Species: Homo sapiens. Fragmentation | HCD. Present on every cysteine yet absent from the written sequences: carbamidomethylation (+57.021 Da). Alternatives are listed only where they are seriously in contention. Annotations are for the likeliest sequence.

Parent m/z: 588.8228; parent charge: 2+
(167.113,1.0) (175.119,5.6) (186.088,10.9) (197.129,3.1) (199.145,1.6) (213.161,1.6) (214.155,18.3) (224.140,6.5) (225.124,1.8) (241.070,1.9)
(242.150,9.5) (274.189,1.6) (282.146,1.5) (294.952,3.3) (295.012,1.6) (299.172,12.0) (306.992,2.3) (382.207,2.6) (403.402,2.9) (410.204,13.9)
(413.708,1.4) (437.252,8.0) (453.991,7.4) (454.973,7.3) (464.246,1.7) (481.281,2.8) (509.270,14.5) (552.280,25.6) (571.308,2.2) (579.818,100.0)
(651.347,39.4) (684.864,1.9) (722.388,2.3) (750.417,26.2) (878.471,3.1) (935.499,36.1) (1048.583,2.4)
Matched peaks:
m/z 175.119: y1 +R
m/z 274.189: y2 +V
m/z 437.252: y3 +Y
m/z 552.280: y4 +D
m/z 651.347: y5 +V
m/z 750.417: y6 +V
m/z 878.471: y7 +Q
m/z 935.499: y8 +G
m/z 1048.583: y9 +L
m/z 242.150: b2 +QL
m/z 299.172: b3 +G
m/z 224.140: b2-H2O
m/z 225.124: b2-NH3
m/z 282.146: b3-NH3
m/z 410.204: b4-NH3
m/z 509.270: b5-NH3
m/z 722.388: b7-H2O
m/z 214.155: a2
m/z 579.818: precursor-H2O^2
m/z 186.088: GQ internal
m/z 199.145: VV internal
Possible sequences: {"QLGQVVDYVR": "99%"}
Mods: none; Formula: C52H85N15O16; Precursor error: +1.0 ppm; Cleavages seen: 9 of 9; Protein: Ubiquitin carboxyl-terminal hydrolase 16 (USP16, Q9Y5T5); Position in protein: 130-139; Organism: Homo sapiens; Observed mass: 1175.631 Da; Order not shown by the fragments: none